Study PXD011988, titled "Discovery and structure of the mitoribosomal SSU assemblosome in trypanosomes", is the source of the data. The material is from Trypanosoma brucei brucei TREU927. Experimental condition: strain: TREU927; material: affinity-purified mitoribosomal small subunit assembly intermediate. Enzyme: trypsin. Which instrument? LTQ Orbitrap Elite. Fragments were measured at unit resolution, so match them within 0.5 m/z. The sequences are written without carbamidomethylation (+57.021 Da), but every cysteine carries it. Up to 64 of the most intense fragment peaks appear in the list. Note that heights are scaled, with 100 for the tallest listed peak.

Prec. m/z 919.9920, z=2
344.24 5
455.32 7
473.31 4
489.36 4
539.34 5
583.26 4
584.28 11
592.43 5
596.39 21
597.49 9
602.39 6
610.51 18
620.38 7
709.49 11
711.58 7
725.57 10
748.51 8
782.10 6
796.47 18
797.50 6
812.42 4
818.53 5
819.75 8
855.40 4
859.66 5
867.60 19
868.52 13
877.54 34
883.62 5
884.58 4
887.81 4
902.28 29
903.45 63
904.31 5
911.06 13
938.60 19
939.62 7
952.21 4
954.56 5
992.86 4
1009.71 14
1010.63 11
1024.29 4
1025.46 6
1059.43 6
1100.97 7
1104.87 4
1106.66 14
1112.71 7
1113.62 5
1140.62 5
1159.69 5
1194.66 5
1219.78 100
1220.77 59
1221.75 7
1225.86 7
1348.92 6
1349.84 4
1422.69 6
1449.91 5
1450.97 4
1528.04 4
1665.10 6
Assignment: EFITEPIAAASIGQVHR
Conf.: 99%
Intensity explained: 59%
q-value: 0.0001
Source protein: ABC1 protein, putative (Tb10.6k15.0390, Q389Y6)
Location: 240-256
Species: Trypanosoma brucei
Ion assignments:
1219.78: y12
1220.77: y12 isotope
596.39: y5
938.60: y9
867.60: y8
796.47: y7
610.51: y12++
1009.71: y10
868.52: y8 isotope
911.06: parent-H2O++
709.49: y6
1010.63: y10 isotope
725.57: y14++
597.49: y5 isotope
1112.71: b11-H2O
620.38: b5
1225.86: b12-H2O
939.62: y9 isotope
602.39: b5-H2O
782.10: y15++
797.50: y7 isotope
1348.92: y13
1449.91: y14
954.56: b9-H2O
883.62: b8-H2O
539.34: y4
592.43: a5
473.31: b4-H2O
812.42: b7-H2O
1349.84: y13 isotope
1450.97: y14 isotope